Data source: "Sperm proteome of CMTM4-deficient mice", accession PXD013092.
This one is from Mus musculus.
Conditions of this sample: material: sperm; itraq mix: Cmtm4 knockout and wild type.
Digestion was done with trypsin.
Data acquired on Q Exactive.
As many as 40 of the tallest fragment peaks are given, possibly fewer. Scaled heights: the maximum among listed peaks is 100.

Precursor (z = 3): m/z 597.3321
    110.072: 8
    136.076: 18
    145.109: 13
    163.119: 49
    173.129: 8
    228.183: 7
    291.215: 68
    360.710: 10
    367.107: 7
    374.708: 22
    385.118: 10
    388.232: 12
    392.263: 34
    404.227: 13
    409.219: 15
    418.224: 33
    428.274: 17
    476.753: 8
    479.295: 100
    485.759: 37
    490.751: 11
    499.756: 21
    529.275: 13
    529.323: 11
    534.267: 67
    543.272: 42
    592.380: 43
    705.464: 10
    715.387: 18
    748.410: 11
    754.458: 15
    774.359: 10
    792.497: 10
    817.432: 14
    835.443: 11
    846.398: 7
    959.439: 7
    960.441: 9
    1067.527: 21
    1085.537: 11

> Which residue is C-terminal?
Residue: lysine (K).

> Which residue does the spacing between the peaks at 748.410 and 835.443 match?
Subtraction gives 87.033, which matches the residue mass of serine (S) (87.032).

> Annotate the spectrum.
136.076 Imm-Y; 145.109 intact tag; 291.215 y1+; 374.708 b4++; 392.263 y2+; 409.219 b5-H2O++; 418.224 b5++; 479.295 y3+; 490.751 b6-H2O++; 499.756 b6++; 534.267 b7-H2O++; 543.272 b7++; 592.380 y4+; 705.464 y5+; 748.410 b4+; 792.497 y6+; 817.432 b5-H2O+; 835.443 b5+; 1067.527 b7-H2O+; 1085.537 b7+

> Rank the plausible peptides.
(+144.10)-DK(+144.10)SESYSLISTK(+144.10)
Confidence: secure, 99%

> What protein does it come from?
A-kinase anchor protein 3 (Akap3, O88987), residues 401 to 412.